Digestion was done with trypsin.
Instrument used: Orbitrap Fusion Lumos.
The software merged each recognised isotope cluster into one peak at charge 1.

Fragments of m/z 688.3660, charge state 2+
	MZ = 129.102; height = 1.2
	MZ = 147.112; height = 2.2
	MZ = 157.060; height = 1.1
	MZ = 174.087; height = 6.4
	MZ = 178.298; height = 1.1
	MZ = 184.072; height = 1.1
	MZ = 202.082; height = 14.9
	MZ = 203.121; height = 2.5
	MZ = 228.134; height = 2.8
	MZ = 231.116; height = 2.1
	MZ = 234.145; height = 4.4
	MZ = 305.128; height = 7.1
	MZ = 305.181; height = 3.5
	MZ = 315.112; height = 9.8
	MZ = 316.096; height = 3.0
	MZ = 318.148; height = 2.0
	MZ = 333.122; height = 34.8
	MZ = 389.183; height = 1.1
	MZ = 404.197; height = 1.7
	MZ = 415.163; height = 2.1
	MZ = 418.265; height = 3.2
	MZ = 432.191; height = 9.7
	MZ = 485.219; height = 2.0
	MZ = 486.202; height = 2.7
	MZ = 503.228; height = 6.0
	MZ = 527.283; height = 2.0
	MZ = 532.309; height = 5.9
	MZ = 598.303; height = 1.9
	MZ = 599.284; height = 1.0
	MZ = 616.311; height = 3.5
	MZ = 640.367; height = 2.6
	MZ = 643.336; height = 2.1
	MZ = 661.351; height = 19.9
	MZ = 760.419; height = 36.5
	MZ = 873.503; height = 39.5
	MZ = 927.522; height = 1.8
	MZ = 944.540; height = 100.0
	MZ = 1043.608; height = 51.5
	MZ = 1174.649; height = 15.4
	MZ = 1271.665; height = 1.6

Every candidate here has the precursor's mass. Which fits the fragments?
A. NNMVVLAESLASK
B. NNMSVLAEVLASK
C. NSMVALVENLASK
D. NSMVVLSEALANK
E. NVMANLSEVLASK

Option C.

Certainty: high
Peak assignments:
| m/z | ion |
|---|---|
| 129.10 | y1-H2O |
| 147.11 | y1 |
| 174.09 | a2 |
| 184.07 | b2-H2O |
| 202.08 | b2 |
| 203.12 | int(MV-CO) |
| 228.13 | int(NL) |
| 231.12 | int(MV) |
| 234.15 | y2 |
| 305.13 | a3 |
| 305.18 | y3 |
| 315.11 | b3-H2O |
| 316.10 | b3-NH3 |
| 318.15 | int(SMV) |
| 333.12 | b3 |
| 389.18 | int(SMVA) |
| 404.20 | a4 |
| 415.16 | b4-NH3 |
| 418.27 | y4 |
| 432.19 | b4 |
| 485.22 | b5-H2O |
| 486.20 | b5-NH3 |
| 503.23 | b5 |
| 532.31 | y5 |
| 598.30 | b6-H2O |
| 599.28 | b6-NH3 |
| 616.31 | b6 |
| 643.34 | y6-H2O |
| 661.35 | y6 |
| 760.42 | y7 |
| 873.50 | y8 |
| 927.52 | y9-NH3 |
| 944.54 | y9 |
| 1043.61 | y10 |
| 1174.65 | y11 |